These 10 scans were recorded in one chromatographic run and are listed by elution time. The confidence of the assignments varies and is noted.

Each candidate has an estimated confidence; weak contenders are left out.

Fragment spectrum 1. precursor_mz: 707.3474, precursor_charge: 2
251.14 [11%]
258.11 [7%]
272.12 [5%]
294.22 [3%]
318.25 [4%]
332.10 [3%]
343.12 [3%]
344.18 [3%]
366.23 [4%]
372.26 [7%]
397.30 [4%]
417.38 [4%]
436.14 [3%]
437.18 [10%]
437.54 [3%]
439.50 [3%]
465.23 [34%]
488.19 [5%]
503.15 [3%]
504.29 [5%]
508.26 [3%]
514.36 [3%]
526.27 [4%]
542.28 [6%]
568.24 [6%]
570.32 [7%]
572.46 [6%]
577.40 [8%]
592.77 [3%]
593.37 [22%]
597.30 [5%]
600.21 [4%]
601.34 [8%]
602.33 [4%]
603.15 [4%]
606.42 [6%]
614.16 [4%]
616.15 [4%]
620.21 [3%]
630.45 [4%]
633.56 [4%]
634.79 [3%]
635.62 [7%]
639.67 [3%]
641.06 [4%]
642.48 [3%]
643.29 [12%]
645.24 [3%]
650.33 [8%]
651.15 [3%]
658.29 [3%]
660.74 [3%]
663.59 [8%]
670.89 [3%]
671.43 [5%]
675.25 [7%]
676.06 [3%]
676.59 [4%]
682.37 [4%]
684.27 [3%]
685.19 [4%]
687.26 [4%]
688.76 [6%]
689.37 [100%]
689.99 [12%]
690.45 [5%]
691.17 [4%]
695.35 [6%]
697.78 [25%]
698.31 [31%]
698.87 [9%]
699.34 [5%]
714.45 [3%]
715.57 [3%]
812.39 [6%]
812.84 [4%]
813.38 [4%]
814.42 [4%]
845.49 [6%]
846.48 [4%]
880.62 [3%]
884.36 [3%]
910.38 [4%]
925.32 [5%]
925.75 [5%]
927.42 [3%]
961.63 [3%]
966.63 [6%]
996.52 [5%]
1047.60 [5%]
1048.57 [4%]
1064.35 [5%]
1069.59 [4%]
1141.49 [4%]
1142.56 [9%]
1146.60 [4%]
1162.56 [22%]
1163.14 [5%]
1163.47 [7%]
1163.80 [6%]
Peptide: IHDSDMLLANGAR picked at isotope +1
How sure: very high
PTMs: none | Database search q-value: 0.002
Peak assignments: 251.14 (b2), 366.23 (b3), 488.19 (y5), 568.24 (b5), 601.34 (y6), 602.33 (y6 iso1), 650.33 (y12^2), 698.31 (p-H2O^2), 714.45 (y7), 812.39 (b7), 845.49 (y8), 846.48 (y8 iso1), 996.52 (b9), 1047.60 (y10), 1048.57 (y10 iso1), 1162.56 (y11)

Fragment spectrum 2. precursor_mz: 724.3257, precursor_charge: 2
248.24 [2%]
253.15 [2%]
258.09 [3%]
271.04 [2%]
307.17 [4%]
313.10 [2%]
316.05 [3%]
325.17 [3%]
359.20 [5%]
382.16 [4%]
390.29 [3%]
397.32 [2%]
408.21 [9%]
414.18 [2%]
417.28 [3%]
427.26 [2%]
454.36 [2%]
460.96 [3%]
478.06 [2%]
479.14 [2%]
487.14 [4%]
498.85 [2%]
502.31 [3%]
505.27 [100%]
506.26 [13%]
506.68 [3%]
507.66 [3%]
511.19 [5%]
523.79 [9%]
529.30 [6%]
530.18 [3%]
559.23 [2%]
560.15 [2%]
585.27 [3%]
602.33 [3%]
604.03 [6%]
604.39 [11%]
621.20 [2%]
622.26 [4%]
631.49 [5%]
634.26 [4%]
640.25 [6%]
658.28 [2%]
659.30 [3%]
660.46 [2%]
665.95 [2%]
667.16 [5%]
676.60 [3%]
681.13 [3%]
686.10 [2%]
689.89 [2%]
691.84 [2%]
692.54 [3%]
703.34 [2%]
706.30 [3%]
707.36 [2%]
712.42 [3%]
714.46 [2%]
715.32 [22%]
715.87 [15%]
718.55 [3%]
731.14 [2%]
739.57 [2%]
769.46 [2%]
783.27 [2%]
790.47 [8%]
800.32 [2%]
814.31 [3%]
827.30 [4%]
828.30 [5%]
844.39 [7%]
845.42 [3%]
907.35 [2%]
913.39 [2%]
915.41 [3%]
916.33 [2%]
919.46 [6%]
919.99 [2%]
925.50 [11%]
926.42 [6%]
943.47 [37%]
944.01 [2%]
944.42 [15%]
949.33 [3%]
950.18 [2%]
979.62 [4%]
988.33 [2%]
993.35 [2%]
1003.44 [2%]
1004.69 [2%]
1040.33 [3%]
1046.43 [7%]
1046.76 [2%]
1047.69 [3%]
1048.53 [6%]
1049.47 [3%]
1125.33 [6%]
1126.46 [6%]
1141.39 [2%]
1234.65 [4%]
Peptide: (+27.99)-GKGEEEWVPC(+57.02)TK
How sure: high
PTMs: formylation on the N-terminus and carbamidomethylation on C10 | Mass error: -5.6 ppm | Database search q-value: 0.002
Peak assignments: 248.24 (y2), 253.15 (b3-H2O), 382.16 (b4-H2O), 408.21 (y3), 505.27 (y4), 506.26 (y4 iso1), 511.19 (b5-H2O), 529.30 (b5), 604.39 (y5), 640.25 (b6-H2O), 658.28 (b6), 715.32 (p-H2O^2), 790.47 (y6), 844.39 (b7), 845.42 (b7 iso1), 919.46 (y7), 925.50 (b8-H2O), 943.47 (b8), 1048.53 (y8), 1049.47 (y8 iso1), 1234.65 (y10)

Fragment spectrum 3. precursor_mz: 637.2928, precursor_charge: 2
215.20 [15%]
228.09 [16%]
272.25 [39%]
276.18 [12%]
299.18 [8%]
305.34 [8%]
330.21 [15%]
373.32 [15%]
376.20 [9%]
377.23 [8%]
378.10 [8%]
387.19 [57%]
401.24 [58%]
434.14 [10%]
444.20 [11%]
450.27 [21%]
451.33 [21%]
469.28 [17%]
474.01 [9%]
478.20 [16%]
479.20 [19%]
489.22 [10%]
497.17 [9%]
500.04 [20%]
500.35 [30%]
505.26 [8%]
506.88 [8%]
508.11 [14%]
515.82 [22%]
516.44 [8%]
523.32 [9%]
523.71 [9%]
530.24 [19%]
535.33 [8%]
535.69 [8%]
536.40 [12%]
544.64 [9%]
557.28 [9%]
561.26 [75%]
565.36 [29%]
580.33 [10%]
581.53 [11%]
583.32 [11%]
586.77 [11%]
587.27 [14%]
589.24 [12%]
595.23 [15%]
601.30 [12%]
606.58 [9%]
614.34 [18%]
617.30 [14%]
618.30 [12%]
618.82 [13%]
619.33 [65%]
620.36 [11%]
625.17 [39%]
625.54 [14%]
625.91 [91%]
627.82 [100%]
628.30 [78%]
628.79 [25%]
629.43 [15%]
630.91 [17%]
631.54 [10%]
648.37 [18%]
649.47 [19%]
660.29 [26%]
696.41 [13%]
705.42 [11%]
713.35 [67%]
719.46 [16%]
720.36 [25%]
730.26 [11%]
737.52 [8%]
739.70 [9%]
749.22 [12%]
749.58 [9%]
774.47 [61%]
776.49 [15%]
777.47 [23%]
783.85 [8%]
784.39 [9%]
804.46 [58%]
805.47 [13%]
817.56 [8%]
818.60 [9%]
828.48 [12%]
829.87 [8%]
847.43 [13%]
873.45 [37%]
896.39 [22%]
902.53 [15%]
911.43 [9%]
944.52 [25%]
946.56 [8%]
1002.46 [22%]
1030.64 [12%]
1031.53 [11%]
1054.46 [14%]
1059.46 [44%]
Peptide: (+27.99)-TEAGLNVC(+57.02)EPR
How sure: high
PTMs: formylation on the N-terminus and carbamidomethylation on C8 | Mass error: -4.6 ppm | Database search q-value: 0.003
Peak assignments: 272.25 (y2), 330.21 (b3), 387.19 (b4), 401.24 (y3), 500.35 (b5), 561.26 (y4), 614.34 (b6), 627.82 (p-H2O^2), 660.29 (y5), 696.41 (b7-NH3), 713.35 (b7), 774.47 (y6), 873.45 (b8), 944.52 (y8), 1002.46 (b9)

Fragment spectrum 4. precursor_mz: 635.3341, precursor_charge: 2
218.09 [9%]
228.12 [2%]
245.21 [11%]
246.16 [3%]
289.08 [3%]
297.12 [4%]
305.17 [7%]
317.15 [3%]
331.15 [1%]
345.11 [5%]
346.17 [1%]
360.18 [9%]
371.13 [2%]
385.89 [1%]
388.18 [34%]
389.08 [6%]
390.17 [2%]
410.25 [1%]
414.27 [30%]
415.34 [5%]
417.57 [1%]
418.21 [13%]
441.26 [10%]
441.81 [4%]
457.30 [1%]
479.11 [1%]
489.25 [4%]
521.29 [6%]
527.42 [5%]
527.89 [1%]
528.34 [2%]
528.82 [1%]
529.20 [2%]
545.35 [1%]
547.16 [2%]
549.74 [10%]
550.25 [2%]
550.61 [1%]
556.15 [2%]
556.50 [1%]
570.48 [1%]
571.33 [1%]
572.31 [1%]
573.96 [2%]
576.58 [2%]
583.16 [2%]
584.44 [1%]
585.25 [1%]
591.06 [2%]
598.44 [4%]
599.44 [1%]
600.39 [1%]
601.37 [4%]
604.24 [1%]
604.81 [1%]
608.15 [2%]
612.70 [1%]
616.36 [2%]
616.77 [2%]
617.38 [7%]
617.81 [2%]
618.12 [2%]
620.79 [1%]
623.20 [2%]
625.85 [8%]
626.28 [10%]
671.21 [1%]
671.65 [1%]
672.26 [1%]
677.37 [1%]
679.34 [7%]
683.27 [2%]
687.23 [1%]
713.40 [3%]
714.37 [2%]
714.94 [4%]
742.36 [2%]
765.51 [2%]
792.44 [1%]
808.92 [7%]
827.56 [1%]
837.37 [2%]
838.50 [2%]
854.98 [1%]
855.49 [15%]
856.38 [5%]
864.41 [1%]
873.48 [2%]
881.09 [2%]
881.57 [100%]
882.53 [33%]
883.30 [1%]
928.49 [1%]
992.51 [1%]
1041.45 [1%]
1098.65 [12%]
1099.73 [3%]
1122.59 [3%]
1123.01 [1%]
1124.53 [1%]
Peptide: AVGC(+57.02)PADALPGLK picked at isotope +1
How sure: very high
PTMs: carbamidomethylation on C4 | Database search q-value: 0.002
Peak assignments: 317.15 (y3), 360.18 (a4), 388.18 (b4), 389.08 (b4 iso1), 414.27 (y4), 415.34 (y4 iso1), 441.26 (y9^2), 521.29 (y10^2), 527.42 (y5), 549.74 (y11^2), 598.44 (y6), 599.44 (y6 iso1), 625.85 (p-H2O^2), 713.40 (y7), 837.37 (b9-H2O), 838.50 (b9-H2O iso1), 855.49 (b9), 856.38 (b9 iso1), 881.57 (y9), 882.53 (y9 iso1), 1098.65 (y11), 1099.73 (y11 iso1), 1122.59 (b12)

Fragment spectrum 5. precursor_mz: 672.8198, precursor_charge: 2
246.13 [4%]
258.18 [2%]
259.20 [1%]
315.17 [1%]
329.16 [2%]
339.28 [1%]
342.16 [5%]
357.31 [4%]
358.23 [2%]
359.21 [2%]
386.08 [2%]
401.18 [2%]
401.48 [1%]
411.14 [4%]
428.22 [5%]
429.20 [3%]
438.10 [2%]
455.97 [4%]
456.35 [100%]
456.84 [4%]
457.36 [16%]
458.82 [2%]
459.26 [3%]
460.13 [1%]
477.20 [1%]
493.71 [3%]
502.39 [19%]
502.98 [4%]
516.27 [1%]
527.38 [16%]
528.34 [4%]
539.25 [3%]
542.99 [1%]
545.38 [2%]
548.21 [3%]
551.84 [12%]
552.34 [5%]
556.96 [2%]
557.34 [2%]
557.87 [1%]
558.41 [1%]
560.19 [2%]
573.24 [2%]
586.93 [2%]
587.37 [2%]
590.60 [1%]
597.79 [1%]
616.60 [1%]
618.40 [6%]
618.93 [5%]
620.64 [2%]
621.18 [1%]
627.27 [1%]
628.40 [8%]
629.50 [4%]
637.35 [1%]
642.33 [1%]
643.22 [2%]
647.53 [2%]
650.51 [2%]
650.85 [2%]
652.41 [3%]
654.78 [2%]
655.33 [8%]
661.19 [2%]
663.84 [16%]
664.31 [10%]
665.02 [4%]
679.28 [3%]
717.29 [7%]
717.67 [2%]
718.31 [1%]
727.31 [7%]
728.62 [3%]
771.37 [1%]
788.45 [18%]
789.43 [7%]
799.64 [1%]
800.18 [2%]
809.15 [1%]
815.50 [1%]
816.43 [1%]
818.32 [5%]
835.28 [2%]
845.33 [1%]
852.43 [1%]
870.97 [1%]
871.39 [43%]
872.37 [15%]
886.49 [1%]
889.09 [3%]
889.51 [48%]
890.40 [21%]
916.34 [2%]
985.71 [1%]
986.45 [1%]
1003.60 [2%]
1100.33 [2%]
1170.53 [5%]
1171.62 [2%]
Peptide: C(+39.99)VVSQC(+57.02)TAPLAR
How sure: moderate
Peak assignments: 246.13 (y2), 342.16 (b3), 411.14 (b4-H2O), 429.20 (b4), 456.35 (y4), 502.39 (y9^2), 527.38 (y5), 528.34 (y5 iso1), 539.25 (b5-H2O), 551.84 (y10^2), 628.40 (y6), 629.50 (y6 iso1), 663.84 (p-H2O^2), 717.29 (b6), 788.45 (y7), 789.43 (y7 iso1), 818.32 (b7), 871.39 (b8-H2O), 889.51 (b8), 890.40 (b8 iso1), 1170.53 (b11), 1171.62 (b11 iso1)

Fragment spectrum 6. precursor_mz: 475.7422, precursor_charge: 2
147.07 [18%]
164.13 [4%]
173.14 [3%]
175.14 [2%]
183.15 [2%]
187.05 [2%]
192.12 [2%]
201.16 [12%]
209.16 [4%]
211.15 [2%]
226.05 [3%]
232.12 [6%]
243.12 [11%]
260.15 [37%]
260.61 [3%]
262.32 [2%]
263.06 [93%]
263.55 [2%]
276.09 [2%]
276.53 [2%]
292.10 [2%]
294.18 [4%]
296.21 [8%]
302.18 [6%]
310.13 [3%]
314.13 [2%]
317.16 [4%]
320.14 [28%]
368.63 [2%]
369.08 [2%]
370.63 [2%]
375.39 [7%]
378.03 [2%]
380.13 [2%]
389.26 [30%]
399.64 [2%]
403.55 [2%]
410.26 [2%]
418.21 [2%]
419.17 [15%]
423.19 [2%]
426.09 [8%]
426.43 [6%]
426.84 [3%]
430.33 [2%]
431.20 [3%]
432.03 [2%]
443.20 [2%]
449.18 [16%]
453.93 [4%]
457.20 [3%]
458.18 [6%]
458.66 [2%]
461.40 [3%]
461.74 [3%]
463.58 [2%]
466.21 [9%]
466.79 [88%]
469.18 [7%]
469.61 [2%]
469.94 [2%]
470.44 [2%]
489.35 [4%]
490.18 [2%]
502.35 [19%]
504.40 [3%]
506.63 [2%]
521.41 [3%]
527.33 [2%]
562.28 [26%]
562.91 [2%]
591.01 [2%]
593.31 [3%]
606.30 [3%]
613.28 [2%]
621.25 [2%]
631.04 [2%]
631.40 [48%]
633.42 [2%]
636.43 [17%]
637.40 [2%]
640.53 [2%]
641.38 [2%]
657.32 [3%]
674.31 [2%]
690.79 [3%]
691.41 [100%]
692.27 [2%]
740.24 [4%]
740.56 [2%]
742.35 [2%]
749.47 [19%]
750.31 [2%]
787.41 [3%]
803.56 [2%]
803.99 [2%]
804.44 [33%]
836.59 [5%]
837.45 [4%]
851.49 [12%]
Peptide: (+27.99)-YQEIEIK
How sure: high
PTMs: formylation on the N-terminus | Mass error: -6.1 ppm | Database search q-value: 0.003
Peak assignments: 147.07 (y1), 164.13 (a1), 192.12 (b1), 260.15 (y2), 302.18 (b2-H2O), 320.14 (b2), 389.26 (y3), 431.20 (b3-H2O), 449.18 (b3), 466.79 (p-H2O^2), 502.35 (y4), 562.28 (b4), 631.40 (y5), 674.31 (b5-NH3), 691.41 (b5), 692.27 (b5 iso1), 787.41 (b6-NH3), 804.44 (b6)

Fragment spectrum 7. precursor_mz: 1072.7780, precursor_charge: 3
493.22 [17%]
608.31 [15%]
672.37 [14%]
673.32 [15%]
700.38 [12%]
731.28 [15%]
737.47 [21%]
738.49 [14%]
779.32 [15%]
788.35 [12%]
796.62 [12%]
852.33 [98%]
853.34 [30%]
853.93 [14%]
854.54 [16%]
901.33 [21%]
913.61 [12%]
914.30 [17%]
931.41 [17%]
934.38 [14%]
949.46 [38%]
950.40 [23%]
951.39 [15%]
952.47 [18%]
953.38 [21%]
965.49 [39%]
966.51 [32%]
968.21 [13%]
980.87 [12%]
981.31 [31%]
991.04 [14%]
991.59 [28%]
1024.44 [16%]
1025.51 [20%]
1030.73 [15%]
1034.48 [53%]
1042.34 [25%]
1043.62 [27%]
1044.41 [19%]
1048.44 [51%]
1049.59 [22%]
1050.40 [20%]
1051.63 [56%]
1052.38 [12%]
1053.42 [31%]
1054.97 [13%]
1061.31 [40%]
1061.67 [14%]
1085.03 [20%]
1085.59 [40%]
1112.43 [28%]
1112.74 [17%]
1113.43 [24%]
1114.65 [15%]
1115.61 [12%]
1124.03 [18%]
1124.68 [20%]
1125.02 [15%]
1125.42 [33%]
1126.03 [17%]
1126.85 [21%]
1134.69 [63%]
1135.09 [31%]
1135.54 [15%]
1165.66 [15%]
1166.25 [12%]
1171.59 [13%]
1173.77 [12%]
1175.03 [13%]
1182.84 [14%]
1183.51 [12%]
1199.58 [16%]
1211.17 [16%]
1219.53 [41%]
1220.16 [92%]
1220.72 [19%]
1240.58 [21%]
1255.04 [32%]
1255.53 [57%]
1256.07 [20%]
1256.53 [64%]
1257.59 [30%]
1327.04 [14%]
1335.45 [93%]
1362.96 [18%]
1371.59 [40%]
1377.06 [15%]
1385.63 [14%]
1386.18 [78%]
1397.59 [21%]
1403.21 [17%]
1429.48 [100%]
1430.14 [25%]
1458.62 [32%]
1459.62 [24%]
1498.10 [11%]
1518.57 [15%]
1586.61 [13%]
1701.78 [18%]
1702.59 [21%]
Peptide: not identified

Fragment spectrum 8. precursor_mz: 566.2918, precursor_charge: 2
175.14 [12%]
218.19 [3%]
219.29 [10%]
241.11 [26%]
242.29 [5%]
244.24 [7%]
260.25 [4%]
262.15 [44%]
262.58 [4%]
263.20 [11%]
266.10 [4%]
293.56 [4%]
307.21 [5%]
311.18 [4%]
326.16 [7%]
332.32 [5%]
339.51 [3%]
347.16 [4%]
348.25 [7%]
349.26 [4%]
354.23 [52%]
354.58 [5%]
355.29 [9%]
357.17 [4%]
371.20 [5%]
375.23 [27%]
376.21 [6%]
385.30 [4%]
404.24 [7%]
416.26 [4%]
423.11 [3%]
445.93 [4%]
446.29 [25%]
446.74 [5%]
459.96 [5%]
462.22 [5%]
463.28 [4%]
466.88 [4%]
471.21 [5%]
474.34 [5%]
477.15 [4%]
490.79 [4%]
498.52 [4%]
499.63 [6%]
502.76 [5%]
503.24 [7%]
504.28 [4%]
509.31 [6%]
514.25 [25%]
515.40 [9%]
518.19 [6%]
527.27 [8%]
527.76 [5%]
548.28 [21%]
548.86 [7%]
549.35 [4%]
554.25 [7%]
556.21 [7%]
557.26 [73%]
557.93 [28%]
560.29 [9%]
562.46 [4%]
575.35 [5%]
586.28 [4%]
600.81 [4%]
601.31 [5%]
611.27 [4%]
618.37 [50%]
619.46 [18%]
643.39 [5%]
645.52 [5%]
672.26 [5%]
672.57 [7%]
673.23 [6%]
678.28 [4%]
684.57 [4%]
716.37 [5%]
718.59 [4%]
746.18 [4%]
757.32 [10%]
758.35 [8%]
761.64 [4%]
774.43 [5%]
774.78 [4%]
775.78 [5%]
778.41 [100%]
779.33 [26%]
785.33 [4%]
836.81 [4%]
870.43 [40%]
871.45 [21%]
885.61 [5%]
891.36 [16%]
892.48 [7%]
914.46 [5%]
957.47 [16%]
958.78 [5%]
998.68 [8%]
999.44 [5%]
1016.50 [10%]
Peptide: (+27.99)-VLLC(+57.02)DQLSR
How sure: high
PTMs: formylation on the N-terminus and carbamidomethylation on C4 | Mass error: -5.6 ppm | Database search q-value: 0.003
Peak assignments: 175.14 (y1), 241.11 (b2), 262.15 (y2), 326.16 (a3), 354.23 (b3), 375.23 (y3), 376.21 (y3 iso1), 446.29 (y7^2), 503.24 (y4), 514.25 (b4), 515.40 (b4 iso1), 557.26 (p-H2O^2), 611.27 (b5-H2O), 618.37 (y5), 619.46 (y5 iso1), 757.32 (b6), 778.41 (y6), 779.33 (y6 iso1), 870.43 (b7), 871.45 (b7 iso1), 891.36 (y7), 892.48 (y7 iso1), 957.47 (b8)

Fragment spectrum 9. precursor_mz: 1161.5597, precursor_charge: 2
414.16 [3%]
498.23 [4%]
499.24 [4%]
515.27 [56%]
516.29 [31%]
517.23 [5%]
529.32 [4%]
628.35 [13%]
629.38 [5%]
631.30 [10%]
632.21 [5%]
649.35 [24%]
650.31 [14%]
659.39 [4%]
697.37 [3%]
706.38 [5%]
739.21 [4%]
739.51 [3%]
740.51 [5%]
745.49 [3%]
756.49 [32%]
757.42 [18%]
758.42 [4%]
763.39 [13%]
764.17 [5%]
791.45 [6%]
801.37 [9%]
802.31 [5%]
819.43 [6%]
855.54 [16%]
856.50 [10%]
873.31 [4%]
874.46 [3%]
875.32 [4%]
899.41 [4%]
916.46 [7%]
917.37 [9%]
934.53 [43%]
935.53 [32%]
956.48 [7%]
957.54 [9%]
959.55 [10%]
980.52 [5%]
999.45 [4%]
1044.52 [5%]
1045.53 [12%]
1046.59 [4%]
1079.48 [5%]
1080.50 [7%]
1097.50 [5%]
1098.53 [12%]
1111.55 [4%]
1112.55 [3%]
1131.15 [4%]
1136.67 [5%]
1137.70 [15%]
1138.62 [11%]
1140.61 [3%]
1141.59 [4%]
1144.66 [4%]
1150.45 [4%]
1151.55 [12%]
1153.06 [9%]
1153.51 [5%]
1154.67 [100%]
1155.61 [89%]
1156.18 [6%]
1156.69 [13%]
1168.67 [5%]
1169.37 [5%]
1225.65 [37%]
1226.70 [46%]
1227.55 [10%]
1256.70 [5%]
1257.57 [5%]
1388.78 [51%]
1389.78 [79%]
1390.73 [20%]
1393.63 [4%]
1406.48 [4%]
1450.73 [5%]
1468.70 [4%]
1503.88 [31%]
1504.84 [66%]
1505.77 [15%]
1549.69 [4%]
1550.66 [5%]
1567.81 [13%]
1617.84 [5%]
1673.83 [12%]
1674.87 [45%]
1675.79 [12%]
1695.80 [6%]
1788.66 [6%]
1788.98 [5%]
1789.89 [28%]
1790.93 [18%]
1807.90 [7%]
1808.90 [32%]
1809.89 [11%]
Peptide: (+27.99)-FTEKDGIDYAPTTVQLPGGER
How sure: high
PTMs: formylation on the N-terminus | Mass error: -5.5 ppm | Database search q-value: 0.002
Peak assignments: 498.23 (y5-NH3), 515.27 (y5), 529.32 (y10^2), 628.35 (y6), 629.38 (y6 iso1), 631.30 (b5-H2O), 632.21 (b5-H2O iso1), 649.35 (b5), 706.38 (b6), 739.51 (y7-NH3), 756.49 (y7), 757.42 (y7 iso1), 791.45 (a7), 801.37 (b7-H2O), 802.31 (b7-H2O iso1), 819.43 (b7), 855.54 (y8), 856.50 (y8 iso1), 916.46 (b8-H2O), 917.37 (b8-NH3), 934.53 (b8), 935.53 (b8 iso1), 956.48 (y9), 1079.48 (b9-H2O), 1080.50 (b9-NH3), 1097.50 (b9), 1136.67 (y11-H2O), 1137.70 (y11-NH3), 1138.62 (y11-NH3 iso1), 1140.61 (a10), 1151.55 (b10-NH3), 1154.67 (y11), 1155.61 (y11 iso1), 1168.67 (b10), 1225.65 (y12), 1388.78 (y13), 1450.73 (b13-NH3), 1503.88 (y14), 1549.69 (b14-NH3), 1550.66 (b14-NH3 iso1), 1673.83 (y16), 1788.98 (y17), 1789.89 (b16-H2O), 1807.90 (b16)

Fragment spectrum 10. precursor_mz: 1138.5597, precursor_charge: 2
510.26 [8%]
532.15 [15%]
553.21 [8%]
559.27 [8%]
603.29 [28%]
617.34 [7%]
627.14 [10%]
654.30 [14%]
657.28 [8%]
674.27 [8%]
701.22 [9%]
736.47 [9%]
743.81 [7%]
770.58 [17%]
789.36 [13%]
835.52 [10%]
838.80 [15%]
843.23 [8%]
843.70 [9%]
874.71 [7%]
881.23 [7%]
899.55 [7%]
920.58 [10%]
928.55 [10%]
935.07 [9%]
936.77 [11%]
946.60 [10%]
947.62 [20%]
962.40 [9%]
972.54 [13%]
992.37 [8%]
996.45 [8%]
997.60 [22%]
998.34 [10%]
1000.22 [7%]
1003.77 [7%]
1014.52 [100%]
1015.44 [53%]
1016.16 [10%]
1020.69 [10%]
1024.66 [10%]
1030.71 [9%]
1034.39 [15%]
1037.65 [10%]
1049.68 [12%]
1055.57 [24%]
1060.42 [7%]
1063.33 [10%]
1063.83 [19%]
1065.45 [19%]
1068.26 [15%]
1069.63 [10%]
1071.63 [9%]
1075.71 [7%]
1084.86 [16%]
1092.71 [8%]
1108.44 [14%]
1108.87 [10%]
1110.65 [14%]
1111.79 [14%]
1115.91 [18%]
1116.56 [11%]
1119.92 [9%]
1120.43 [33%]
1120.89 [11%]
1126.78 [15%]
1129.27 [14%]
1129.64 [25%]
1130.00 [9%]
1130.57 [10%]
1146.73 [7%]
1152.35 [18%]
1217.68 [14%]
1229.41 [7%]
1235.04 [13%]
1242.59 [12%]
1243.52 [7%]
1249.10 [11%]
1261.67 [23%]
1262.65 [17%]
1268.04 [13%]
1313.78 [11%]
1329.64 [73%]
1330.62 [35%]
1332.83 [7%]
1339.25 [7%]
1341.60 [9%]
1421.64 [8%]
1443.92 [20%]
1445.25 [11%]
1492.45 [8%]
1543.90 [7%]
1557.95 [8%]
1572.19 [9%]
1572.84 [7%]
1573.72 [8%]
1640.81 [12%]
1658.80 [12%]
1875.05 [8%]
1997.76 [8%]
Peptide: LFEVQDTISLDPQADVGASNR picked at isotope +1
How sure: high
PTMs: none | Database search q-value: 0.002
Peak assignments: 603.29 (y6), 617.34 (b5), 789.36 (y8), 899.55 (y9-H2O), 928.55 (b8-H2O), 946.60 (b8), 1014.52 (y10), 1015.44 (y10 iso1), 1129.27 (p-H2O^2), 1146.73 (b10), 1242.59 (y12), 1243.52 (y12 iso1), 1261.67 (b11), 1262.65 (b11 iso1), 1329.64 (y13), 1330.62 (y13 iso1), 1341.60 (b12-NH3), 1543.90 (y15), 1557.95 (b14), 1640.81 (y16-H2O), 1658.80 (y16)

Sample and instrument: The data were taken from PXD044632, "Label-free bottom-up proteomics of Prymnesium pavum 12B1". The biological source of the sample is Prymnesium parvum. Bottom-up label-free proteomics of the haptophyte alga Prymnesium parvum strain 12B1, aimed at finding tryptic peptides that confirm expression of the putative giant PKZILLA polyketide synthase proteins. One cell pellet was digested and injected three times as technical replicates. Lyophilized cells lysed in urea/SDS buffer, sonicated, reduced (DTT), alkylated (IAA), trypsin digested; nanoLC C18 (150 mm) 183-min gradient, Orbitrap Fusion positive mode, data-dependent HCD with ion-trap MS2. Recorded for this sample: strain: 12B1; material: lyophilized cell pellet; extract: tryptic peptides (urea/SDS lysate). Digestion: trypsin. Tandem mass spectra were obtained on Orbitrap Fusion by means of CID fragmentation. Fragment masses are of low resolution, good to about 0.5 m/z.